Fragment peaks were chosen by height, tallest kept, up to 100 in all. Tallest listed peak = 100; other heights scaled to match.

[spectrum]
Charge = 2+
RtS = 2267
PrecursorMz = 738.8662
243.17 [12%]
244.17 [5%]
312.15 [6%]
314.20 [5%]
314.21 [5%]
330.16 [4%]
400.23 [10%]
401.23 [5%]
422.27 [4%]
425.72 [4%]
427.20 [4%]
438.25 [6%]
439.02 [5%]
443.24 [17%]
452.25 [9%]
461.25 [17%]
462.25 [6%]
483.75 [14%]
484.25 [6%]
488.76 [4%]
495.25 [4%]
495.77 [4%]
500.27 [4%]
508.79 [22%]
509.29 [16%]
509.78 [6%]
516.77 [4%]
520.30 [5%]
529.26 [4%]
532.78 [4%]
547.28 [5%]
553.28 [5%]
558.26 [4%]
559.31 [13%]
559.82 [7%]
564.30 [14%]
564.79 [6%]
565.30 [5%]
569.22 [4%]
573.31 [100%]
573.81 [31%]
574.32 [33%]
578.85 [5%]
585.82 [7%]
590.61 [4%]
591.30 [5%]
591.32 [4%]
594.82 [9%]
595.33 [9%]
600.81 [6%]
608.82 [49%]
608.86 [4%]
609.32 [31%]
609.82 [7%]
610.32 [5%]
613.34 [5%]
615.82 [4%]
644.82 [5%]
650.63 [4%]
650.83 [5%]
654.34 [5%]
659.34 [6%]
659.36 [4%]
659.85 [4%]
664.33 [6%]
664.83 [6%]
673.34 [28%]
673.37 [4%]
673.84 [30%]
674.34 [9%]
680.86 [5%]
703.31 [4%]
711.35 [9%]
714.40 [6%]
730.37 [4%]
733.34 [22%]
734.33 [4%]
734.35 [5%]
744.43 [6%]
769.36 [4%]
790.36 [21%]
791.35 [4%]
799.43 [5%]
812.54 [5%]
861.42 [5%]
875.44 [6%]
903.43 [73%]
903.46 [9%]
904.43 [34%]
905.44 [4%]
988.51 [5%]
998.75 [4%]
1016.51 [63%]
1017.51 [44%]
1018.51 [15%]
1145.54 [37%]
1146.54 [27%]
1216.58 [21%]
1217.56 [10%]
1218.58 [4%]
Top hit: DQRFGEGLLEAEL
Confidence: firm, 99%
PTMs: none
Elemental formula: C64H101N17O23
Calculated mass: 1475.7256 Da
Error: -5.3 ppm
Explained intensity: 56%
Cleavages seen: 9 of 12
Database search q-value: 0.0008
Protein: Heat shock protein beta-6 (HSPB6, O14558)
Species: Homo sapiens
Measured neutral mass: 1475.718 Da
Identified fragments: y2-H2O+ at 243.17; y3-H2O+ at 314.21; b3+ at 400.23; y4-H2O+ at 443.24; b8++ at 452.25; y4+ at 461.25; y4+ isotope at 462.25; b9++ at 508.79; b4-H2O+ at 529.26; b4+ at 547.28; b10++ at 573.31; y5+ at 574.32; b11++ at 608.82; b12++ at 673.34; b6+ at 733.34; b6+ isotope at 734.33; y7+ at 744.43; b7+ at 790.36; b7+ isotope at 791.35; a8+ at 875.44; b8+ at 903.43; a9+ at 988.51; b9+ at 1016.51; b9+ isotope at 1017.51; b10+ at 1145.54; b10+ isotope at 1146.54; b11+ at 1216.58; b11+ isotope at 1217.56

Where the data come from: Sample origin: Homo sapiens. Sample details: material: neural retina; clinical group: healthy (no visual impairment). Proteolysis: chymotrypsin. Acquisition was done on timsTOF Pro 2. Fragment tolerance: 0.5 m/z.